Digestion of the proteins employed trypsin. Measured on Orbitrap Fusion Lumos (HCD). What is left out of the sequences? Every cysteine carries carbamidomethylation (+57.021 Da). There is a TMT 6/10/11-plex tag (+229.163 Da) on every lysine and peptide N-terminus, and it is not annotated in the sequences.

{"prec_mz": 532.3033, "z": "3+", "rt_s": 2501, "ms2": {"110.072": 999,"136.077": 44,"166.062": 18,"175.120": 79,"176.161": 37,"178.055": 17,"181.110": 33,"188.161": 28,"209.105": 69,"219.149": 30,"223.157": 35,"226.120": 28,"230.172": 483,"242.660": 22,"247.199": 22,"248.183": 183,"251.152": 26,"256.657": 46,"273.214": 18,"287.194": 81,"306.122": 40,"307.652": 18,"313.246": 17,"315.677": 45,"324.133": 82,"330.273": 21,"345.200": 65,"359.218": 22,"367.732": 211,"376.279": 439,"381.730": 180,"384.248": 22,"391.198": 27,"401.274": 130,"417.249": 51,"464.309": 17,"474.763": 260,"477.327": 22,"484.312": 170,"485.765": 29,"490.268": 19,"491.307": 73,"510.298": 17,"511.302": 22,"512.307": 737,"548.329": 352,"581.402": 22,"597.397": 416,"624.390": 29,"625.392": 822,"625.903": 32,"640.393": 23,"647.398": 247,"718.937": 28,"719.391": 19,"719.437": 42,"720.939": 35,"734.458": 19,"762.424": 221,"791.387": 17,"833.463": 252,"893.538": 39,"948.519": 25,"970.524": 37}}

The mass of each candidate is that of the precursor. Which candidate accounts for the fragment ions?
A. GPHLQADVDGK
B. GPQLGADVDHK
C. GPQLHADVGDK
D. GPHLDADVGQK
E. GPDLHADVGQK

Option C: GPQLHADVGDK. Matched fragment ions of the b and y series: 11 for A, 7 for B, 16 for C, 3 for D and 3 for E.

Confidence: 0.99
Peak labels: y(1) at 376.279, y(2) at 491.307, y(3) at 548.329, y(4) at 647.398, y(5) at 762.424, y(6) at 833.463, y(7) at 970.524, y(7)++ at 485.765, b(1) at 287.194, b(2) at 384.248, b(3) at 512.307, b(4) at 625.392, b(5)++ at 381.730, b(6)++ at 417.249, b(7) at 948.519, b(7)++ at 474.763, a(3) at 484.312, a(4) at 597.397, int HA-CO at 181.110, int HA at 209.105, int LH-CO at 223.157, int PQ at 226.120, int LH at 251.152, int HAD at 324.133, immonium H at 110.072, intact tag at 230.172